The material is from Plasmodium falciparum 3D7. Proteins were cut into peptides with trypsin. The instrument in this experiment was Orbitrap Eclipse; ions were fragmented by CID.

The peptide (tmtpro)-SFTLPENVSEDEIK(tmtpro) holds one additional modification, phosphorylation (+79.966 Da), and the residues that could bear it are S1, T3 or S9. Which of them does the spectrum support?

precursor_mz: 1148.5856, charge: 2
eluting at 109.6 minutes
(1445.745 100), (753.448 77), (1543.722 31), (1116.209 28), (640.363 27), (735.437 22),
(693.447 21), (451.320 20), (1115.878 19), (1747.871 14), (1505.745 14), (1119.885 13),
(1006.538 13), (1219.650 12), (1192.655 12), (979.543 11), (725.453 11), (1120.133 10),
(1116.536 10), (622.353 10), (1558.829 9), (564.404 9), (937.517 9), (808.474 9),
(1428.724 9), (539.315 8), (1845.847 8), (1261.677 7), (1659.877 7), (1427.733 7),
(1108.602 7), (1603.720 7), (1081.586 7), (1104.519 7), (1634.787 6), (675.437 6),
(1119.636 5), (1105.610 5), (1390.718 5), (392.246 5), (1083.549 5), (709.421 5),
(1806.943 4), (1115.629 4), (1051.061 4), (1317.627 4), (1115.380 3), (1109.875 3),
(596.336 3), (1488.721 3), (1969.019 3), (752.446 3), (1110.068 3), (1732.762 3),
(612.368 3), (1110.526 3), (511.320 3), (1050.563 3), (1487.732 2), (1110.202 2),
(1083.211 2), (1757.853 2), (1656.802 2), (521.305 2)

Localized to S9: (tmtpro)-SFTLPENVS(ph)EDEIK(tmtpro). The ion evidence from b3+ at 640.363, b4+ at 753.448 and y10+ at 1543.722 matches a modified S9 and not a modification on T3. The observation of b3+ at 640.363, b4+ at 753.448 and y10+ at 1543.722 is consistent with S9 and inconsistent with S1.

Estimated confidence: 99%
Marked peaks: 392.246 [b1+]; 451.320 [y1+]; 511.320 [a2+]; 521.305 [b2-H2O+]; 539.315 [b2+]; 564.404 [y2+]; 612.368 [a3+]; 622.353 [b3-H2O+]; 640.363 [b3+]; 675.437 [y3-H2O+]; 693.447 [y3+]; 725.453 [a4+]; 735.437 [b4-H2O+]; 753.448 [b4+]; 808.474 [y4+]; 937.517 [y5+]; 979.543 [b6+]; 1006.538 [y6-H3PO4+]; 1104.519 [y6+]; 1105.610 [y7-H3PO4+]; 1192.655 [b8+]; 1219.650 [y8-H3PO4+]; 1261.677 [b9-H3PO4+]; 1317.627 [y8+]; 1390.718 [b10-H3PO4+]; 1445.745 [y10-H3PO4+]; 1505.745 [b11-H3PO4+]; 1543.722 [y10+]; 1558.829 [y11-H3PO4+]; 1603.720 [b11+]; 1634.787 [b12-H3PO4+]; 1656.802 [y11+]; 1659.877 [y12-H3PO4+]; 1732.762 [b12+]; 1747.871 [b13-H3PO4+]; 1757.853 [y12+]; 1806.943 [y13-H3PO4+]; 1845.847 [b13+]